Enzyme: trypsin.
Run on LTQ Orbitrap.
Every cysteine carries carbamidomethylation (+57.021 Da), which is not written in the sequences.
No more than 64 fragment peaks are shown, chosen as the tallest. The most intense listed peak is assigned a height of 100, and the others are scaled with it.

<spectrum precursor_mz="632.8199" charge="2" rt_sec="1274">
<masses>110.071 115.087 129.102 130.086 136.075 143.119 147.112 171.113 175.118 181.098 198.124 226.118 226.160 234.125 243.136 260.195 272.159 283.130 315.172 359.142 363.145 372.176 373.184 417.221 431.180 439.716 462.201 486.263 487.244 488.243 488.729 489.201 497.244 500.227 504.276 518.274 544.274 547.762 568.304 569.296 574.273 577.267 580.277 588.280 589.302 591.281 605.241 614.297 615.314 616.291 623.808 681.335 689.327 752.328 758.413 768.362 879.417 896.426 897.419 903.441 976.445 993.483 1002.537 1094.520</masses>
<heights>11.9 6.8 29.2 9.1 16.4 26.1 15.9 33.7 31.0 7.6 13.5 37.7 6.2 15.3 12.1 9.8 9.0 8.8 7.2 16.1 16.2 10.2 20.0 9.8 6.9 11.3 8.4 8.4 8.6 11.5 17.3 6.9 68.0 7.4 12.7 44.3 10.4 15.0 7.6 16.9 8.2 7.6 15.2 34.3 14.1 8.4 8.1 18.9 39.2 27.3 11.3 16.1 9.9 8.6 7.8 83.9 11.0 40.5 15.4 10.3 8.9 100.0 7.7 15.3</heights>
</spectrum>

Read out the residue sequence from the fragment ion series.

For the precursor at m/z 632.8199 in charge state 2+, the neutral mass is 1263.625 Da.

Starting from water plus a proton (19.018), the y series reads from the C-terminus:
y1 175.118: +156.100 = R
y3 417.221: +242.103 = perhaps N + Q (order unknown)
y4 580.277: +163.056 = Y
y5 681.335: +101.058 = T
y6 768.362: +87.027 = S
y7 896.426: +128.064 = Q
y8 993.483: +97.057 = P
y9 1094.520: +101.037 = T
Last y -> MH+ (whole peptide): 170.11 = perhaps A + V, or G + L/I (order unknown)

b ions: N-terminus first, starting mass one proton (1.007):
b2 171.113: +170.106 = perhaps A + V, or G + L/I (order unknown)
b3 272.159: +101.046 = T

Result: {170.106}TPQSTY{242.103}R, incomplete where a mass is shown.

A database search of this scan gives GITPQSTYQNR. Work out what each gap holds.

170.106: GI, 170.106 by calculation
242.103: QN, 242.102 by calculation
The peptide's calculated mass is 1263.621 Da.

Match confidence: 99%
Explained peaks: 136.075 [imm Y]; 143.119 [a2]; 171.113 [b2]; 175.118 [y1]; 198.124 [int PQ-CO]; 226.118 [int PQ]; 272.159 [b3]; 417.221 [y3]; 439.716 [y7-H2O(2+)]; 488.243 [y8-H2O(2+)]; 488.729 [y8-NH3(2+)]; 497.244 [y8(2+)]; 547.762 [y9(2+)]; 580.277 [y4]; 623.808 [p-H2O(2+)]; 681.335 [y5]; 768.362 [y6]; 896.426 [y7]; 976.445 [y8-NH3]; 993.483 [y8]; 1094.520 [y9]